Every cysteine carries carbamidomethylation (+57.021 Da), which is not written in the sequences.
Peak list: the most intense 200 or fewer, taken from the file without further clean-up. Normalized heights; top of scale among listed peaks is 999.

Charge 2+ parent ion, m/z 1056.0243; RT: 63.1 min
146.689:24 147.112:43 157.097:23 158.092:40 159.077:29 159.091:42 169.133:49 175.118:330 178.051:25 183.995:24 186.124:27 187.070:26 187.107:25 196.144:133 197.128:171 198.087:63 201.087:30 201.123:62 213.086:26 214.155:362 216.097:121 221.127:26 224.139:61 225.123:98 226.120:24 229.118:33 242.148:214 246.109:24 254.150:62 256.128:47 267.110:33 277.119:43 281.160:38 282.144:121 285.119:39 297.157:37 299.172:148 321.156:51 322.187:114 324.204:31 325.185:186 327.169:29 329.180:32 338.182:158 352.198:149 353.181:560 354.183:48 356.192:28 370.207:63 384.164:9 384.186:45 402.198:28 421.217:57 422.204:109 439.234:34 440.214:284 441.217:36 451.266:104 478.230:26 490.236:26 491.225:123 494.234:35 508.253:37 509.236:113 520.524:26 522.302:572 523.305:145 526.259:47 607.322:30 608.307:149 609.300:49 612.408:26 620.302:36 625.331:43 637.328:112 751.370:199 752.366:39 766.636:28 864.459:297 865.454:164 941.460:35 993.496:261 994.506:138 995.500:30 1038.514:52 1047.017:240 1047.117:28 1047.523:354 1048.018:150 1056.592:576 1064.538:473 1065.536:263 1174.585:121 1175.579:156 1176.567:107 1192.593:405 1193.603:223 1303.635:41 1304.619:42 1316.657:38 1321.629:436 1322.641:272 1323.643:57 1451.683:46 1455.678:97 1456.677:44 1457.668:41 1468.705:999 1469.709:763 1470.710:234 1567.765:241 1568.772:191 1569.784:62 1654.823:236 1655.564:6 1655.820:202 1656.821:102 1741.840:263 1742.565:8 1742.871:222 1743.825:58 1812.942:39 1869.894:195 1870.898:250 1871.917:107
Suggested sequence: QLGASSVFEQAELNDALYR (prob. 99%)
Mods: none; Elemental formula: C92H143N25O32; Calculated mass: 2110.0331 Da; Mass error: +0.4 ppm; Intensity explained: 75%; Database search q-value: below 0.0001; Protein's organism: Phaeodactylum tricornutum
Assignments: 175.12: y1 +R | 338.18: y2 +Y | 451.27: y3 +L | 522.30: y4 +A | 637.33: y5 +D | 751.37: y6 +N | 864.46: y7 +L | 993.50: y8 +E | 1064.54: y9 +A | 1192.59: y10 +Q | 1321.63: y11 +E | 1468.71: y12 +F | 1567.77: y13 +V | 1654.82: y14 +S | 1741.84: y15 +S | 1869.89: y17 +GA | 242.15: b2 +QL | 299.17: b3 +G | 370.21: b4 +A | 1047.52: b10 | 158.09: y1-17 | 321.16: y2-17 | 620.30: y5-17 | 1174.59: y10-18 | 1175.58: y10-17 | 1303.64: y11-18 | 1304.62: y11-17 | 1451.68: y12-17 | 224.14: b2-18 | 225.12: b2-17 | 281.16: b3-18 | 282.14: b3-17 | 352.20: b4-18 | 353.18: b4-17 | 439.23: b5-18 | 440.21: b5-17 | 526.26: b6-18 | 625.33: b7-18 | 214.16: a2 | 1047.02: prec-18^2 | 159.08: internal AS | 187.07: internal DA | 187.11: internal SV | 198.09: internal GAS-18 | 201.09: internal AE | 216.10: internal GAS | 246.11: internal ASS | 277.12: internal FE | 329.18: internal LGAS | 354.18: b4-17 iso1 | 441.22: b5-17 iso1 | 523.31: y4 iso1 | 994.51: y8 iso1 | 1065.54: y9 iso1 | 1193.60: y10 iso1 | 1322.64: y11 iso1 | 1323.64: y11 iso2 | 1469.71: y12 iso1 | 1470.71: y12 iso2 | 1568.77: y13 iso1 | 1569.78: y13 iso2 | 1655.82: y14 iso1 | 1656.82: y14 iso2 | 1870.90: y17 iso1 | 1871.92: y17 iso2

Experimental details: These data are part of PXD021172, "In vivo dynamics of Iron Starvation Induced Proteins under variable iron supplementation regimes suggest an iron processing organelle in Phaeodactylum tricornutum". The sample comes from Phaeodactylum tricornutum. Sample conditions: material: cells. The peptides come from proteins digested with trypsin. Instrument of acquisition: Q Exactive Plus.